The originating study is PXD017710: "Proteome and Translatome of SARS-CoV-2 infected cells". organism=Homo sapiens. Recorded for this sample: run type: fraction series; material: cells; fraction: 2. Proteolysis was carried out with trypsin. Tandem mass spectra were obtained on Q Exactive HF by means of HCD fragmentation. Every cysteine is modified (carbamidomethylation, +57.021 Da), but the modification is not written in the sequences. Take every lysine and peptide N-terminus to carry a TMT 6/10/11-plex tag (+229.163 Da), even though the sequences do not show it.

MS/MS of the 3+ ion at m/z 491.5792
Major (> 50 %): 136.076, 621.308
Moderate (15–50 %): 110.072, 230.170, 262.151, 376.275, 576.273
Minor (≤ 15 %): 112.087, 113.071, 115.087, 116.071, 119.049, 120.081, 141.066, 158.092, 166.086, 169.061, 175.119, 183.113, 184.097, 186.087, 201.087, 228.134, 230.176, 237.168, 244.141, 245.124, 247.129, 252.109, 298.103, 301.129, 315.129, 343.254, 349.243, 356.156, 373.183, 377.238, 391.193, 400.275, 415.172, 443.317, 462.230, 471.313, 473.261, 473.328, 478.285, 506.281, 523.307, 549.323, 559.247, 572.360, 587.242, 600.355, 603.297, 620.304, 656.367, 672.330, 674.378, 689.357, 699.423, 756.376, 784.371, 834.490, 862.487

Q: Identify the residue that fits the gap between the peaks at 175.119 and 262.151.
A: The gap amounts to 87.032; the matching residue is serine (S) at residue mass 87.032.

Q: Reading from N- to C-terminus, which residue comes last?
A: Arginine (R).

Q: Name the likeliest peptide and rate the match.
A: FEDYLNAESR (near certain, 99%)

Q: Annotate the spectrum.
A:
112.087	immonium R-NH3
120.081	immonium F
136.076	immonium Y
158.092	y1-NH3+
175.119	y1+
186.087	int NA
201.087	int AE
228.134	int LN
230.170	cleaved tag
244.141	y2-H2O+
245.124	y2-NH3+
262.151	y2+
315.129	int NAE
349.243	a1+
373.183	y3-H2O+
377.238	b1+
391.193	y3+
462.230	y4+
478.285	a2+
506.281	b2+
559.247	y5-NH3+
576.273	y5+
603.297	b3-H2O+
621.308	b3+
672.330	y6-NH3+
689.357	y6+
756.376	a4+
784.371	b4+